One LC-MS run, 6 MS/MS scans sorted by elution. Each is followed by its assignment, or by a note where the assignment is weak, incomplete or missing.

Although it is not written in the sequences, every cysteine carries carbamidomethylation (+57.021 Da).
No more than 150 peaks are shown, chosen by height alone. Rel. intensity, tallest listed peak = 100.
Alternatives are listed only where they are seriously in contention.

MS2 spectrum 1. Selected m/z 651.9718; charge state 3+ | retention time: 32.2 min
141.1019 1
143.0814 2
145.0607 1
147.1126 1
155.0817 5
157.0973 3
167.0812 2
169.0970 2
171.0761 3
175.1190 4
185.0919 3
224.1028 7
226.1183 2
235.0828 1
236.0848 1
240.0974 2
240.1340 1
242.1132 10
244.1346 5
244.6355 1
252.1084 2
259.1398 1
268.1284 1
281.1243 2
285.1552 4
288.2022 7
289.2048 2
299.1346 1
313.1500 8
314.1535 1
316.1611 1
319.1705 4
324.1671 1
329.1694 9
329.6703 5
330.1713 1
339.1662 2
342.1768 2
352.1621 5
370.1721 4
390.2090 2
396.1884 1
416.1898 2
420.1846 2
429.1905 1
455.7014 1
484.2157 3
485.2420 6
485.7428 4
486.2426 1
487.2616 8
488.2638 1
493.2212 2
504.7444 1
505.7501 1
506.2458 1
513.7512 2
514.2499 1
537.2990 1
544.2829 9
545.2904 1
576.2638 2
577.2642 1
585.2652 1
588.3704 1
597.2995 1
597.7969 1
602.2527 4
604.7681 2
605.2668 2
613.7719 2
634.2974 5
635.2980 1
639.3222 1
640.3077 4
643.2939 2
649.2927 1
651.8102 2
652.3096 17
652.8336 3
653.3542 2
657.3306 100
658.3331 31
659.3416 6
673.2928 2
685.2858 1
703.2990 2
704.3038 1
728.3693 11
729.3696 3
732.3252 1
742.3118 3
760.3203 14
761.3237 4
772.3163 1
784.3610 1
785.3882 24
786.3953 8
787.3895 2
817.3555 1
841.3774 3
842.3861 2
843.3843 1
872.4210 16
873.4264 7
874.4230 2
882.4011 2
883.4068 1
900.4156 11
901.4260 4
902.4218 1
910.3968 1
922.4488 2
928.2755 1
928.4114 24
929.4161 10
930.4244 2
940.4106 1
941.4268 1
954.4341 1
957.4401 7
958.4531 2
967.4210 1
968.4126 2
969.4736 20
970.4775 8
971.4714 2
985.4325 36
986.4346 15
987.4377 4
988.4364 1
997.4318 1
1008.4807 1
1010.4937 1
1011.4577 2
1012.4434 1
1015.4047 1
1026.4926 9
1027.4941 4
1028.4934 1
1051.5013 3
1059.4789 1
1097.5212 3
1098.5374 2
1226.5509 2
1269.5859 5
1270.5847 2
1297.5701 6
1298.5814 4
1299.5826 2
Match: none found

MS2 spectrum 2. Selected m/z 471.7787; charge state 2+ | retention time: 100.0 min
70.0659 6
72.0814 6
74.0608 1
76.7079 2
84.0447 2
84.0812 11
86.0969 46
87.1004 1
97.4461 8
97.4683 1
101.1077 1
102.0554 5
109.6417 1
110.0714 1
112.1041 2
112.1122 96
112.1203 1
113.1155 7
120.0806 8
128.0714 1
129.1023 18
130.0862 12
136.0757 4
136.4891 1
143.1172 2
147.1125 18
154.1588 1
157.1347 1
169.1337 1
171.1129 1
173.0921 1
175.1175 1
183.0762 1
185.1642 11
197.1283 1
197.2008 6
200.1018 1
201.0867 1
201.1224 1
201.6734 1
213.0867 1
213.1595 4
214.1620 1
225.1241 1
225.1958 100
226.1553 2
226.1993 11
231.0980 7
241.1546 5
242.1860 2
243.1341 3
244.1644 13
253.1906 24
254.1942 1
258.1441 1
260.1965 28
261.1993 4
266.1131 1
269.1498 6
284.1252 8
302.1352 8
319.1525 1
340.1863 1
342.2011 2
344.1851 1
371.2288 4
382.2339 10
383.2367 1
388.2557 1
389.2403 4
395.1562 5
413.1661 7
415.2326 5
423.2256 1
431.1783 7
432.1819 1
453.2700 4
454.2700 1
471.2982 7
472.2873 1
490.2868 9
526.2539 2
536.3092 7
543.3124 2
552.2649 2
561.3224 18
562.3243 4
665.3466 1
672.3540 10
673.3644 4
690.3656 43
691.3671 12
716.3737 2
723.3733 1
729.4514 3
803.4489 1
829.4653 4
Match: [+26.0157]-LLEATELK (0.85)
PTMs: an acetaldehyde adduct on the N-terminus; Mass error: -0.5 ppm; Cleavages seen: 7 of 7; Species: Mus musculus; Residues whose order the peaks leave open: none
Identified fragments:
mz,ion
74.0608,immonium T
84.0447,immonium E-H2O
84.0812,immonium K-NH3
86.0969,immonium L/I
87.1004,immonium L/I iso1
101.1077,immonium K
102.0554,immonium E
112.1122,a1+
113.1155,a1+ iso1
129.1023,y1-H2O+
130.0862,y1-NH3+
147.1125,y1+
173.0921,int(AT)
183.0762,int(EA-H2O)
201.0867,int(EA)
213.0867,int(TE-H2O)
225.1241,int(LE-H2O)
225.1958,a2+
226.1993,a2+ iso1
231.0980,int(TE)
242.1860,y2-H2O+
243.1341,int(LE)
253.1906,b2+
254.1942,b2+ iso1
260.1965,y2+
261.1993,y2+ iso1
284.1252,int(EAT-H2O)
302.1352,int(EAT)
371.2288,y3-H2O+
382.2339,b3+
383.2367,b3+ iso1
389.2403,y3+
431.1783,int(EATE)
432.1819,int(EATE) iso1
453.2700,b4+
454.2700,b4+ iso1
490.2868,y4+
536.3092,b5-H2O+
543.3124,y5-H2O+
561.3224,y5+
562.3243,y5+ iso1
665.3466,b6-H2O+
672.3540,y6-H2O+
690.3656,y6+
691.3671,y6+ iso1
803.4489,y7+

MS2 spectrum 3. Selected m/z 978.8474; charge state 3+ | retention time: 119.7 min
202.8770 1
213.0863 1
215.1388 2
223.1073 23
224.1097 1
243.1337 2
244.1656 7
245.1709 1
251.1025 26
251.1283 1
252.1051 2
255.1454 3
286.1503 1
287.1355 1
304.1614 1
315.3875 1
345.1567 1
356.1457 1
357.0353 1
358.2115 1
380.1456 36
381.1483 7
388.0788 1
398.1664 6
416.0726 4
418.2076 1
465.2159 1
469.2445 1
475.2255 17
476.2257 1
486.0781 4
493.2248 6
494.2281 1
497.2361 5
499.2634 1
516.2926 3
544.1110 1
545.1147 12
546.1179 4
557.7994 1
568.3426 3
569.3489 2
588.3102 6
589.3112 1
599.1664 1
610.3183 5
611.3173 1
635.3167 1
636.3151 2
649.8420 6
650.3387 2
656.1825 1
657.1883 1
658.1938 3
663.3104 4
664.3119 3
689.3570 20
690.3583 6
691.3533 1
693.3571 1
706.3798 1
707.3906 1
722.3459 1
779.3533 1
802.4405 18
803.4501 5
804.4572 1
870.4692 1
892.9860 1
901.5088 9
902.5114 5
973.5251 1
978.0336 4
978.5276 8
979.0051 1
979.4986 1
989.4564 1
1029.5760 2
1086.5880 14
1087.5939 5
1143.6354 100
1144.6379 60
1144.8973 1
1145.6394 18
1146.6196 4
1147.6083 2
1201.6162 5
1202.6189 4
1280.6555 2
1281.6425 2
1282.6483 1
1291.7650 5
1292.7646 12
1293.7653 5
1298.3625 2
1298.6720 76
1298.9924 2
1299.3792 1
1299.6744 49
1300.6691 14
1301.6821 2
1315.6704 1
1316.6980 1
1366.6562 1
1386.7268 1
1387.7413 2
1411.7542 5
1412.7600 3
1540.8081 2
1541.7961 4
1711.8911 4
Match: ATNSSWVVVFKALVTTHHLMVHGNER picked at isotope +1 (0.35)
Identified fragments:
mz,ion
286.1503,y2-H2O+
287.1355,b3+
304.1614,y2+
418.2076,y3+
469.2445,y8-H2O++
475.2255,y4+
476.2257,y4+ iso1
610.3183,b11++
802.4405,b15++
1201.6162,b11-H2O+
1202.6189,b11-H2O+ iso1
1315.6704,b24++
1386.7268,b13-NH3+
1387.7413,b13-NH3+ iso1

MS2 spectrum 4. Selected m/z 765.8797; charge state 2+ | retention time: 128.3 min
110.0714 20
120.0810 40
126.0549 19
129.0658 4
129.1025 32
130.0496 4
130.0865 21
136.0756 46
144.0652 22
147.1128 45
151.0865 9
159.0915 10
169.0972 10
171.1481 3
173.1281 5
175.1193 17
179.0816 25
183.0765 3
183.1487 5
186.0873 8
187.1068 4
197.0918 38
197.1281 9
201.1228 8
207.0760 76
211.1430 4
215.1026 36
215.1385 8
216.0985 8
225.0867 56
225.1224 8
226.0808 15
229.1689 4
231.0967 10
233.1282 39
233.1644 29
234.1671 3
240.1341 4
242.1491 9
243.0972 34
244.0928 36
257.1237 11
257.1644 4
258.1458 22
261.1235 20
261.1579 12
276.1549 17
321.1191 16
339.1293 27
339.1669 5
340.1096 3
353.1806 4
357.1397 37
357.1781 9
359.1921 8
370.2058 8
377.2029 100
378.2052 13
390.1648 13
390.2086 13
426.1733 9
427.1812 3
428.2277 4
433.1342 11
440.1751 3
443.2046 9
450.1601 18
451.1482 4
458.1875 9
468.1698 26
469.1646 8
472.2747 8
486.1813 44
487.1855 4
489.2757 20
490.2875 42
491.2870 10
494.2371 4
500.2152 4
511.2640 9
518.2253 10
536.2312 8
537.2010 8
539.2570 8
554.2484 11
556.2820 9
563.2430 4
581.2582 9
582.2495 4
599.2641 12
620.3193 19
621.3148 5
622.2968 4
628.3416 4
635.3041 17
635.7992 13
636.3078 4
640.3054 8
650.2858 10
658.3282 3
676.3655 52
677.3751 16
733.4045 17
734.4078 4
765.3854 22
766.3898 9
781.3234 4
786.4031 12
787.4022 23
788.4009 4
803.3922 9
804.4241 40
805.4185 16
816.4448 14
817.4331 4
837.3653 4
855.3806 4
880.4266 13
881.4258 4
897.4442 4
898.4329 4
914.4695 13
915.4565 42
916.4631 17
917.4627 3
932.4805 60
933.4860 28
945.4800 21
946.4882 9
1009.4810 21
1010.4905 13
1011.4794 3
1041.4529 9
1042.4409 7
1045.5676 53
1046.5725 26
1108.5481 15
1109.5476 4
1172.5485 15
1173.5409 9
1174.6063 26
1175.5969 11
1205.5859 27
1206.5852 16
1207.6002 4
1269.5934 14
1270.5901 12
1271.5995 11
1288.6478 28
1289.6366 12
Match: [+42.0106]-EANELQQWITEK (0.70)
Identified fragments:
mz,ion
129.1025,y1-H2O+
130.0865,y1-NH3+
144.0652,a1+
147.1128,y1+
159.0915,immonium W
186.0873,int(AN)
197.1281,int(IT-H2O)
215.1026,a2+
215.1385,int(IT)
216.0985,int(NE-CO)
225.0867,b2-H2O+
226.0808,int(NE-H2O)
231.0967,int(TE)
242.1491,int(LQ)
243.0972,b2+
244.0928,int(NE)
257.1237,int(QQ)
258.1458,y2-H2O+
276.1549,y2+
339.1293,b3-H2O+
339.1669,int(NEL-H2O)
340.1096,b3-NH3+
357.1397,b3+
357.1781,int(NEL)
359.1921,y3-H2O+
370.2058,int(LQQ)
377.2029,y3+
378.2052,y3+ iso1
428.2277,int(QWI)
443.2046,int(QQW)
458.1875,a4+
468.1698,b4-H2O+
472.2747,y4-H2O+
486.1813,b4+
487.1855,b4+ iso1
490.2875,y4+
491.2870,y4+ iso1
581.2582,b5-H2O+
599.2641,b5+
676.3655,y5+
677.3751,y5+ iso1
787.4022,y6-NH3+
788.4009,y6-NH3+ iso1
804.4241,y6+
837.3653,b7-H2O+
855.3806,b7+
914.4695,y7-H2O+
915.4565,y7-NH3+
916.4631,y7-NH3+ iso1
917.4627,y7-NH3+ iso2
932.4805,y7+
933.4860,y7+ iso1
1041.4529,b8+
1045.5676,y8+
1046.5725,y8+ iso1
1174.6063,y9+
1288.6478,y10+

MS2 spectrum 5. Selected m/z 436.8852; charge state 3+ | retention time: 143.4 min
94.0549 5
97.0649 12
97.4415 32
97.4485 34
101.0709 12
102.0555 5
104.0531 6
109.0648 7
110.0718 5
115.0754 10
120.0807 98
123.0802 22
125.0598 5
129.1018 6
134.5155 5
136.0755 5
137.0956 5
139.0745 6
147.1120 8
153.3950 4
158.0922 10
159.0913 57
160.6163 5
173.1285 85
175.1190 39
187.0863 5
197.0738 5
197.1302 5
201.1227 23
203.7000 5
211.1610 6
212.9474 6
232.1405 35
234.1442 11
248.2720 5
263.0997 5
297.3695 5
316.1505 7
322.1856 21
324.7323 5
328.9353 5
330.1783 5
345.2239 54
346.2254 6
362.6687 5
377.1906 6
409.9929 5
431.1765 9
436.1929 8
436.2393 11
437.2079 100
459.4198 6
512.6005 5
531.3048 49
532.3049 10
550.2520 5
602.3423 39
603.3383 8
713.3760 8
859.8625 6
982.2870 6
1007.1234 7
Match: SLDDFQAWLGR picked at isotope +1 (0.99)
PTMs: none; Chemical formula: C59H86N16O18; Cleavages seen: 8 of 10; Species: Mus musculus; Residues whose order the peaks leave open: S1-L2, F5-Q6
Identified fragments:
mz,ion
101.0709,immonium Q
120.0807,immonium F
158.0922,y1-NH3+
159.0913,immonium W
173.1285,a2+
175.1190,y1+
201.1227,b2+
232.1405,y2+
316.1505,b3+
345.2239,y3+
346.2254,y3+ iso1
431.1765,b4+
531.3048,y4+
532.3049,y4+ iso1
602.3423,y5+
713.3760,y6-NH3+

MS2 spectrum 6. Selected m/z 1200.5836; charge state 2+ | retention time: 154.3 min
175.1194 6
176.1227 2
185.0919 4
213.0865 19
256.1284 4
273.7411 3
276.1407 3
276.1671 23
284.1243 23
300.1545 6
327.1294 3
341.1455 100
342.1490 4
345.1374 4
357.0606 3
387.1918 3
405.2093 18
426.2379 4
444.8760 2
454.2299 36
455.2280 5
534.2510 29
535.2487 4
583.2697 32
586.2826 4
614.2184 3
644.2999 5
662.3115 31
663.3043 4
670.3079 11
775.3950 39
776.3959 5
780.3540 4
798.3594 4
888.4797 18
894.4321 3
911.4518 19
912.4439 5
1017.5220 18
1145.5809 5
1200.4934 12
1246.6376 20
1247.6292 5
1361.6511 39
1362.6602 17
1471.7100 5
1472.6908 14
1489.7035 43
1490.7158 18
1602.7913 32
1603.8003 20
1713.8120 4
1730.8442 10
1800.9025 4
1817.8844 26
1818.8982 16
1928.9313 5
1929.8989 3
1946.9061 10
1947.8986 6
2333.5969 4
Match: [+26.0157]-DAAGLESQLQDTQELLQEETR (0.90)
PTMs: an acetaldehyde adduct on the N-terminus; Mass error: +3.1 ppm; Cleavages seen: 19 of 20; Species: Mus musculus; Residues whose order the peaks leave open: D1-A2
Identified fragments:
mz,ion
175.1194,y1+
185.0919,a2+
213.0865,b2+
256.1284,a3+
276.1671,y2+
284.1243,b3+
300.1545,int(GLE)
341.1455,b4+
342.1490,b4+ iso1
405.2093,y3+
426.2379,a5+
454.2299,b5+
534.2510,y4+
583.2697,b6+
644.2999,y5-H2O+
662.3115,y5+
670.3079,b7+
775.3950,y6+
776.3959,y6+ iso1
780.3540,b8-H2O+
798.3594,b8+
888.4797,y7+
894.4321,b9-NH3+
911.4518,b9+
1017.5220,y8+
1145.5809,y9+
1246.6376,y10+
1361.6511,y11+
1362.6602,y11+ iso1
1471.7100,y12-H2O+
1472.6908,y12-NH3+
1489.7035,y12+
1490.7158,y12+ iso1
1602.7913,y13+
1603.8003,y13+ iso1
1713.8120,y14-NH3+
1730.8442,y14+
1817.8844,y15+
1818.8982,y15+ iso1
1928.9313,y16-H2O+
1929.8989,y16-NH3+
1946.9061,y16+
1947.8986,y16+ iso1

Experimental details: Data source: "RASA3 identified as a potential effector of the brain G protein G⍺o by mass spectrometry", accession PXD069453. Sample source (organism): Mus musculus. Sample conditions: material: whole brain lysate immunoprecipitate; treatment: anti-Gαo IP, GDP; dose: 100 µM nucleotide; extract: gel plug in-gel tryptic digest. The protease here was trypsin. MS/MS on Q Exactive Plus, fragmentation by HCD.